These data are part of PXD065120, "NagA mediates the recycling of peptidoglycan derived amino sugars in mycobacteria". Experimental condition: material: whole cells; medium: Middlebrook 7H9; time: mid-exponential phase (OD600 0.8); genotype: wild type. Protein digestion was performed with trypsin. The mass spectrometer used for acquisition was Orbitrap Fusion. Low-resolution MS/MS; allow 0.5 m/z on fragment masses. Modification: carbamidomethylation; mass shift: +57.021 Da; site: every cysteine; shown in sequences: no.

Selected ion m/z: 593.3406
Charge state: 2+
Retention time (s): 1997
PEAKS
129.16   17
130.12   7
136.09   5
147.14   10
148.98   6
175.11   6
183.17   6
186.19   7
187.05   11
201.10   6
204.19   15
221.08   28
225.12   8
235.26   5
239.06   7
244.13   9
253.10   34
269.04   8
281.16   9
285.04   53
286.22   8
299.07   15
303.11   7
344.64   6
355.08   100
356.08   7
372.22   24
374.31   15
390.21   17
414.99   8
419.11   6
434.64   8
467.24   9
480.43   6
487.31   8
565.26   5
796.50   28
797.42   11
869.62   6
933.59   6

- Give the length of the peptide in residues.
  11 amino acid residues.

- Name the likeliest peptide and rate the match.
  1. DHHPLVIGLGK (confidence 0.99)

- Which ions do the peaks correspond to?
  b2 at 253.10 | y8 at 796.50 | b3-H2O at 372.22 | y1-H2O at 129.16 | b3 at 390.21 | y2 at 204.19 | y4 at 374.31 | y2-NH3 at 187.05 | y8 M+1 at 797.42 | y1 at 147.14 | y5^2+ at 244.13 | y9^2+ at 467.24 | y5 or b4 at 487.31 | a2 at 225.12 | y2-H2O at 186.19 | y9 at 933.59 | b8 at 869.62 | b2-H2O at 235.26

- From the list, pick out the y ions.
  y1, y2, y4, y5, y8 and y9.

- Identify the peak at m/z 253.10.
  m/z: 253.10 | Ion: b2 | Description: the first 2 residues (DH), charge 1+

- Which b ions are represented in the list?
  b2, b3 and b8.